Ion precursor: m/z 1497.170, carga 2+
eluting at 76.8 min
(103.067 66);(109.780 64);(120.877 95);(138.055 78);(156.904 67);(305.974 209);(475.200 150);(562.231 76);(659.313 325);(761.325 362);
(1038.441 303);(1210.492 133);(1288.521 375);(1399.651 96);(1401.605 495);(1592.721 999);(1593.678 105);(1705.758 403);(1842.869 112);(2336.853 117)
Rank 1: C(+39.99)AFISQASATMHLPATIGDYTDFYSSR
ID confidence: 0.35
Runners-up: n/a
Observed mass: 2992.325 Da
Identified fragments: 475.200 = b4 | 562.231 = b5 | 659.313 = y5 | 761.325 = b7 | 1038.441 = y8 | 1210.492 = y10 | 1288.521 = b12 | 1401.605 = b13 | 1592.721 = y14 | 1842.869 = y16

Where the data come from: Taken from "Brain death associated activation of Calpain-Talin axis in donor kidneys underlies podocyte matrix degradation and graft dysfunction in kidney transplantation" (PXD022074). The sample derives from Homo sapiens. Conditions of this sample: run type: fraction series; material: kidney cortex biopsy, pooled; fraction: gel slice 15. The protease here was trypsin. The mass spectrometer used for acquisition was Q Exactive HF.